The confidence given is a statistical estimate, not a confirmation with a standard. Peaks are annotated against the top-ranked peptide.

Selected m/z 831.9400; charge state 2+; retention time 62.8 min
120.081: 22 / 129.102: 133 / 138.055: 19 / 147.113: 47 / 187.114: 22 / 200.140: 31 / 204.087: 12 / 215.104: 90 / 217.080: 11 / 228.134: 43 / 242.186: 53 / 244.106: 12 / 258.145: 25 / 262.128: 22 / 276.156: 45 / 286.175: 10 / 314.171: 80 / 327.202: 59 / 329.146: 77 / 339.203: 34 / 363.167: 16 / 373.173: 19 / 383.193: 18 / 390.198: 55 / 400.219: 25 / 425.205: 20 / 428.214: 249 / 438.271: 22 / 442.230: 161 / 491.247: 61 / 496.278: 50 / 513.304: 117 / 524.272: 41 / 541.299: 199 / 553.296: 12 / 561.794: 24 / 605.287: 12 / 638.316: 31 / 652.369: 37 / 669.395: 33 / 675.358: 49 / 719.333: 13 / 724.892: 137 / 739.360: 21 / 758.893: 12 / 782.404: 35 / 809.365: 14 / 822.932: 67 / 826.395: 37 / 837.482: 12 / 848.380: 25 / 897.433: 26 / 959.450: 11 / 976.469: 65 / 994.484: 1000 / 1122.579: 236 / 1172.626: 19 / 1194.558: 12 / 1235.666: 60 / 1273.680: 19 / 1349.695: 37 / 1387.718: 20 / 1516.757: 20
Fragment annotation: 147.113 (y1 +K); 276.156 (y2 +E); 390.198 (y3 +N); 491.247 (y4 +T); 638.316 (y5 +F); 739.360 (y6 +T); 826.395 (y7 +S); 897.433 (y8 +A); 994.484 (y9 +P); 1122.579 (y10 +K); 561.794 (y10^2+); 1235.666 (y11 +L); 1349.695 (y12 +N); 675.358 (y12^2+); 724.892 (y13^2+ +V); 782.404 (y14^2+ +D); 215.104 (b2 +VD); 314.171 (b3 +V); 428.214 (b4 +N); 541.299 (b5 +L); 669.395 (b6 +K); 837.482 (b8 +PA); 1172.626 (b11 +STF); 1273.680 (b12 +T); 1387.718 (b13 +N); 1516.757 (b14 +E); 758.893 (b14^2+); 129.102 (y1-H2O); 258.145 (y2-H2O); 373.173 (y3-NH3); 809.365 (y7-NH3); 976.469 (y9-H2O); 524.272 (b5-NH3); 652.369 (b6-NH3); 286.175 (a3); 400.219 (a4); 513.304 (a5); 822.932 (precursor-H2O^2+); 200.140 (internal-NL-CO); 228.134 (internal-NL); 242.186 (internal-LK); 327.202 (internal-VNL); 329.146 (internal-DVN); 363.167 (internal-FTN); 442.230 (internal-DVNL); 120.081 (imm(F))
Ranked matches:
  VDVNLKPASTFTNEK, 99%
Modified residues: none | Calculated mass: 1661.8625 Da | Precursor mass error: +1.8 ppm | Matched intensity: 92% | Bonds covered: 14 of 14 | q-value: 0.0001 | Peptide ends: one end was not made by the enzyme | Order not shown by the fragments: none

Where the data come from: Sample from Paramecium triaurelia. Sample conditions: strain: 51; material: whole cells; time: about 1.5 h before onset of autogamy; extract: anti-FLAG immunoprecipitation. The protease used was trypsin. Acquisition instrument: LTQ Orbitrap Elite.